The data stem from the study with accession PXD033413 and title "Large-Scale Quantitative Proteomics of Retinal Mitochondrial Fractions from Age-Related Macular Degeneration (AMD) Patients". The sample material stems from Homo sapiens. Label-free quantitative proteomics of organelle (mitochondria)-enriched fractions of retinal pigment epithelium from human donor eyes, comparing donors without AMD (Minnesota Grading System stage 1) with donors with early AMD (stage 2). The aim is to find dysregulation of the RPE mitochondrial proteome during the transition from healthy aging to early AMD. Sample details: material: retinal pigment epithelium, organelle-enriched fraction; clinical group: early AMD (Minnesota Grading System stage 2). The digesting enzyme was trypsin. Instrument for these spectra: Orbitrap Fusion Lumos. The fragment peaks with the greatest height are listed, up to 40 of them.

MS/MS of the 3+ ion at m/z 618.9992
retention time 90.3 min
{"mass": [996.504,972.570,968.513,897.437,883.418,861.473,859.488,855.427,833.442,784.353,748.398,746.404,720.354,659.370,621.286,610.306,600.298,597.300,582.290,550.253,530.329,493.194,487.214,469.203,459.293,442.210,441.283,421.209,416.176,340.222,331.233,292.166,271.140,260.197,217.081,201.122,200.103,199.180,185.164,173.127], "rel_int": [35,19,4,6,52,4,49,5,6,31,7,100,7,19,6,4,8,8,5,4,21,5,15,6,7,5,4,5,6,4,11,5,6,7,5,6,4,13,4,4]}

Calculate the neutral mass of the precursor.
(m/z − 1.00728) × 3 = 1853.976 Da.

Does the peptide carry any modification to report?
None to report.

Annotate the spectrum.
173.127 is int(IS-CO); 200.103 is int(AQ); 201.122 is int(IS); 217.081 is int(SE); 260.197 is y2; 271.140 is int(AQA); 292.166 is b2; 331.233 is y3; 416.176 is int(SEAQ); 421.209 is b3; 441.283 is y4-H2O; 442.210 is b7^2; 459.293 is y4; 493.194 is int(EEYA); 530.329 is y5; 550.253 is b4; 659.370 is y6; 746.404 is y7; 784.353 is b6; 855.427 is a7; 859.488 is y8; 883.418 is b7; 968.513 is a8; 972.570 is y9; 996.504 is b8

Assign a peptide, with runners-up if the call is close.
YKEEYAVLISEAQAIK
Conf.: 0.99